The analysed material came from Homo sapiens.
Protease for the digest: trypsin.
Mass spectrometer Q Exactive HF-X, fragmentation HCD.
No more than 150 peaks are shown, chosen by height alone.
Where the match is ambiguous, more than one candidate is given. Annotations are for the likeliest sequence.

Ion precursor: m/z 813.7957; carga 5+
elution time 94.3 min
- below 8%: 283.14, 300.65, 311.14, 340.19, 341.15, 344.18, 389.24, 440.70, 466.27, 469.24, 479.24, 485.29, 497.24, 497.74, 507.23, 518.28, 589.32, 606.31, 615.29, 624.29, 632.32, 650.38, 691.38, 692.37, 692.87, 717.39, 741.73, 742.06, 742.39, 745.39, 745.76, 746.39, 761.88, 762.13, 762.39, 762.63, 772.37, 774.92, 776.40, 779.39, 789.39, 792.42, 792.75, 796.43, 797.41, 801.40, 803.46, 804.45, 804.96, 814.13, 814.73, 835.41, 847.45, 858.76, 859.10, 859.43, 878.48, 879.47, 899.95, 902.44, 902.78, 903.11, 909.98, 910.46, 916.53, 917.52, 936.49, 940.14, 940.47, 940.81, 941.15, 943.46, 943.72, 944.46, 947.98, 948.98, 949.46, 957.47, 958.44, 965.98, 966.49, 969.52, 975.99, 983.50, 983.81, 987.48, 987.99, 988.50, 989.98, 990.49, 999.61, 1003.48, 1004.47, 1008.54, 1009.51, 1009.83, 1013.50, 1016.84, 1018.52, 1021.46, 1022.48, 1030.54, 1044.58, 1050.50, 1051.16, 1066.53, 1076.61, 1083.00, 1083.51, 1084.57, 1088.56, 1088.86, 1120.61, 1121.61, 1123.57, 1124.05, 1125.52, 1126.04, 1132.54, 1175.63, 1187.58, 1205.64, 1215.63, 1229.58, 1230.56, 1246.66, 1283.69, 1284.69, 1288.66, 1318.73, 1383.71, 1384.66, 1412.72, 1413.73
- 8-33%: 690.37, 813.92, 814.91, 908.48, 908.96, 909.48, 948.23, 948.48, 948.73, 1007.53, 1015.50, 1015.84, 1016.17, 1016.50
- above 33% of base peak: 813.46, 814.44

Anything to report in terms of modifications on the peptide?
Affirmative: oxidation on M1.

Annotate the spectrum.
340.19 is internal-LPE | 341.15 is internal-PEN | 389.24 is y3 | 469.24 is internal-PENK | 518.28 is y4 | 589.32 is y5 | 615.29 is b10-H2O^2+ | 624.29 is b10^2+ | 690.37 is y6 | 692.37 is y12^2+ | 692.87 is y12^2+ 13C | 745.39 is internal-PENKYL | 746.39 is internal-PENKYL 13C | 803.46 is y7 | 858.76 is y23^3+ | 859.10 is y23^3+ 13C | 859.43 is y23^3+ 13C2 | 899.95 is y16-NH3^2+ | 902.44 is y24^3+ | 902.78 is y24^3+ 13C | 903.11 is y24^3+ 13C2 | 908.48 is y16^2+ | 916.53 is y8 | 940.14 is y25^3+ | 940.47 is y25^3+ 13C | 940.81 is y25^3+ 13C2 | 941.15 is y25^3+ 13C3 | 957.47 is y17-NH3^2+ | 965.98 is y17^2+ | 966.49 is y17^2+ 13C | 1015.50 is y27^3+ | 1015.84 is y27^3+ 13C | 1016.17 is y27^3+ 13C2 | 1021.46 is b8 | 1044.58 is y9 | 1050.50 is b27^3+ | 1123.57 is y20^2+ | 1125.52 is b19^2+ | 1175.63 is y10 | 1187.58 is y21^2+ | 1246.66 is y11 | 1383.71 is y12

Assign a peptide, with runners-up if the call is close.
{"M[+15.9949]EPENKYLPELMAEKDSLDPSFTHAMQLLTAEIEK": "98%"}

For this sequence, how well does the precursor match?
We calculate m/z 813.7966, so the error is -1.2 ppm.

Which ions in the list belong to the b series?
b8, b10, b19 and b27.